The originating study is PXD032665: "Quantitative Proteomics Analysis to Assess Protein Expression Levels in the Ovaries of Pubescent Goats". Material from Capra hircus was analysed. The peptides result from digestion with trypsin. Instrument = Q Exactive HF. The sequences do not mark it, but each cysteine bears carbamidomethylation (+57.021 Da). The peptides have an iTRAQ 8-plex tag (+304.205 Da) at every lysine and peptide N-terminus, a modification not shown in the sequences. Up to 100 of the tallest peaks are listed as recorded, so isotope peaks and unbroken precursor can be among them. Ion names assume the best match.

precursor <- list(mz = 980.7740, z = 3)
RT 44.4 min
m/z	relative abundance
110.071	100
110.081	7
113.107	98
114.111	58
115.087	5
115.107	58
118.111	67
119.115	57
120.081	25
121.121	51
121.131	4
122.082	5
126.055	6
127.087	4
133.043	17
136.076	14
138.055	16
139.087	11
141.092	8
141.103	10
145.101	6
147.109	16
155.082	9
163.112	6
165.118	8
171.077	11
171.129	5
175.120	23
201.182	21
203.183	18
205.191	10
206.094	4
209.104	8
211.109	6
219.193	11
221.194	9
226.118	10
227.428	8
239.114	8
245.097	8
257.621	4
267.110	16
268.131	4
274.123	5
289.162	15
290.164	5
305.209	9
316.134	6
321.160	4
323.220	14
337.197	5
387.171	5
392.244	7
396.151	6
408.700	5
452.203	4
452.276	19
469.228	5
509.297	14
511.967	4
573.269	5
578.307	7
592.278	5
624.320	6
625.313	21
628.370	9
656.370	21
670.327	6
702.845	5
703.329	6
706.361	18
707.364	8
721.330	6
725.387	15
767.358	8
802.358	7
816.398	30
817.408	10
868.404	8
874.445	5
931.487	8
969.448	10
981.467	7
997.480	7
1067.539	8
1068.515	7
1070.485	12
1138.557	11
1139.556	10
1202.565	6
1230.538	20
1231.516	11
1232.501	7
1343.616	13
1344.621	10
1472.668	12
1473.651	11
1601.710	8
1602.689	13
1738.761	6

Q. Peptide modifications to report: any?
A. Yes, it is modified: oxidation on M6.

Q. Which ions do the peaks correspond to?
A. 175.120 is y1 +R, 469.228 is y3 +MY, 625.313 is y5 +GV, 868.404 is y7 +NE, 969.448 is y8 +T, 1070.485 is y9 +T, 1230.538 is y10 +C, 1343.616 is y11 +I, 1472.668 is y12 +E, 1601.710 is y13 +E, 1738.761 is y14 +H, 452.276 is b1 +F, 509.297 is b2 +G, 656.370 is b3 +F, 816.398 is b4 +C, 1202.565 is b8, 670.327 is b9^2+ +H, 321.160 is y2-NH3, 452.203 is y3-NH3, 1067.539 is b7-CH4SO, 628.370 is a3, 316.134 is int(PM[+15.9949]A), 387.171 is int(PM[+15.9949]AA), 396.151 is int(HEE), 110.071 is H immonium, 133.043 is C(cam) immonium, 136.076 is Y immonium, 113.107 is reporter ion, 114.111 is reporter ion, 115.107 is reporter ion, 118.111 is reporter ion, 119.115 is reporter ion, 121.121 is reporter ion, 817.408 is b4 M+1, 1344.621 is y11 M+1

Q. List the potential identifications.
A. FGFCPM[+15.9949]AAHEEICTTNEGVMYR, 0.99

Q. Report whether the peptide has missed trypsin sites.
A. Missed cleavages: none.